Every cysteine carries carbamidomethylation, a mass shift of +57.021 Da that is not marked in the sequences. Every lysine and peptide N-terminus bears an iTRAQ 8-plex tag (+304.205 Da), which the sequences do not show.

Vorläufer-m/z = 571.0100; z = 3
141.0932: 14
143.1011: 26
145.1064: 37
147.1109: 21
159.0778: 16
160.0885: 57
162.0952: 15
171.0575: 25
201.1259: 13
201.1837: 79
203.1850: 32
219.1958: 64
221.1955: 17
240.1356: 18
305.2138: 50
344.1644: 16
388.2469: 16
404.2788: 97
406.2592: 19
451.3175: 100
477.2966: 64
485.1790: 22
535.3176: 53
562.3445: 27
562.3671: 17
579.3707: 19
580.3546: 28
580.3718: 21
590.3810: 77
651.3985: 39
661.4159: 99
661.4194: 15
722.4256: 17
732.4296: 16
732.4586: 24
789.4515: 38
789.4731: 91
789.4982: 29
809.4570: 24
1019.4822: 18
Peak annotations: 451.3175 [y1], 580.3546 [y2], 651.3985 [y3], 722.4256 [y4], 809.4570 [y5], 406.2592 [b1], 477.2966 [b2], 590.3810 [b3], 661.4194 [b4], 732.4586 [b5], 789.4731 [b6], 562.3445 [y2-H2O], 305.2138 [cleaved tag]
Ranking:
1. TALAAGLSAAEK | confident, 99%
Elemental formula: C61[13C]14H131N19[15N]2O23
Calculated monoisotopic mass: 1710.0137 Da
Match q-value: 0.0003
From protein: Coiled-coil domain-containing protein 93 (Ccdc93, Q7TQK5)
Species: Mus musculus
Observed mass: 1710.008 Da
Order taken from the database: none

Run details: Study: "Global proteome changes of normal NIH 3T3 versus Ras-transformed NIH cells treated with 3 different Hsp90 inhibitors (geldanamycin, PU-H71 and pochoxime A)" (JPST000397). The analysed material came from Mus musculus. Cell pellets after 24 h inhibitor or DMSO treatment; tryptic digestion, iTRAQ 8-plex labelling, peptide fractionation, LC-MS/MS on TripleTOF 5600, quantification with ProteinPilot. Conditions of this sample: material: cultured fibroblast cells; time: 24 h treatment; medium: DMEM with 10% fetal bovine serum; mixed in run: normal NIH-3T3 and Ras-transformed NIH-3T3 cells treated with vehicle (DMSO), geldanamycin, PU-H71 or pochoxime A. Enzyme used for proteolysis: trypsin. The mass spectrometer was TripleTOF 5600.